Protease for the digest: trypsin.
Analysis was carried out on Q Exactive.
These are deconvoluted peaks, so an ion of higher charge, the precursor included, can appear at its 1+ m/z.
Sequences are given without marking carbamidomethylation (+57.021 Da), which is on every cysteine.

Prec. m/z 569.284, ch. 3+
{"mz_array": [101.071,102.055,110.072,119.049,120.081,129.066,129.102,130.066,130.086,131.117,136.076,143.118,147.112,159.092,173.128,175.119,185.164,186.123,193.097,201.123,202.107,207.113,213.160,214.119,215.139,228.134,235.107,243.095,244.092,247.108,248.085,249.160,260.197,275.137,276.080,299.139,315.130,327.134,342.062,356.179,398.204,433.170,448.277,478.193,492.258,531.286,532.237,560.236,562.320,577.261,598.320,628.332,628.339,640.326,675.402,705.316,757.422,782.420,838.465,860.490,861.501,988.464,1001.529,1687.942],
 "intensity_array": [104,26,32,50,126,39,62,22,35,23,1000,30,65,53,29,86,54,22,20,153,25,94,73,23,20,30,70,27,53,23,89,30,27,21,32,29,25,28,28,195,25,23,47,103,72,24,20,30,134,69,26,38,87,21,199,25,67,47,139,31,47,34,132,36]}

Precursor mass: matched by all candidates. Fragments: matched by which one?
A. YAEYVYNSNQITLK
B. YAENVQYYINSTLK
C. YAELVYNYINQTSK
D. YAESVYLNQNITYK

Answer: B

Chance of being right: 99%
Fragment matches: {"y(1)": 147.112, "y(2)": 260.197, "y(4)": 448.277, "y(5)": 562.320, "y(6)": 675.402, "y(7)": 838.465, "y(8)": 1001.529, "b(2)": 235.107, "b(4)": 478.193, "b(5)": 577.261, "b(6)": 705.316, "y(1)-18": 129.102, "y(1)-17": 130.086, "y(8)-18(2+)": 492.258, "b(5)-17": 560.236, "a(2)": 207.113, "internal NV-28": 186.123, "internal NV": 214.119, "internal TL": 215.139, "internal VQ": 228.134, "internal EN": 244.092, "internal YY-28": 299.139, "internal AEN": 315.130, "internal YY": 327.134, "Q immonium": 101.071, "E immonium": 102.055, "Y immonium": 136.076}